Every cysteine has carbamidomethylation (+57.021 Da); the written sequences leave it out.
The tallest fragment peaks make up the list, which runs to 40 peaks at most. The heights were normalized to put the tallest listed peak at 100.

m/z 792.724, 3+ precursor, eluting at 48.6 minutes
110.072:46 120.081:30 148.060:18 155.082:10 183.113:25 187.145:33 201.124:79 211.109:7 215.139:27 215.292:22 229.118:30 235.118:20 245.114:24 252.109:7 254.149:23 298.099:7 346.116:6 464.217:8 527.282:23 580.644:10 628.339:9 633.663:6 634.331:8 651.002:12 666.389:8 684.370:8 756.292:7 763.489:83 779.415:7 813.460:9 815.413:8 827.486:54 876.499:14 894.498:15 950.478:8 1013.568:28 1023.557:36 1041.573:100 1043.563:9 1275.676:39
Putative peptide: EVLADRPLFPHVLCHNCAVE
Est. probability: 90%
Alternative assignments: none found
Elemental formula: C104H162N30O30S2
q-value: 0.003
From protein: Heterogeneous nuclear ribonucleoprotein U (Hnrnpu, Q8VEK3)
Taxon: Mus musculus
Measured neutral mass: 2375.150 Da
Specificity: one end was not made by the enzyme
Peak labels:
148.060  y1
229.118  b2
684.370  b6
894.498  b8
1041.573  b9
1275.676  b11
211.109  b2-H2O
876.499  b8-H2O
1023.557  b9-H2O
201.124  a2
235.118  internal PH
252.109  internal HN
298.099  internal CH
346.116  internal NCA
110.072  immonium H
120.081  immonium F

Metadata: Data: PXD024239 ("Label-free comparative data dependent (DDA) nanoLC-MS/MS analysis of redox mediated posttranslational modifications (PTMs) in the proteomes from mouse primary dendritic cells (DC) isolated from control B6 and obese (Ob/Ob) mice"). The biological material was derived from Mus musculus. Splenic dendritic cells (Flt3-L expanded) lysed; reduced (TCEP), alkylated (iodoacetamide), digested with Lys-C, trypsin and Glu-C; C18 desalted. Easy nLC 1000, 120 min gradient, Q Exactive HF positive DDA top15 HCD; technical duplicates. Protein digestion was performed with trypsin. Recorded on Q Exactive HF.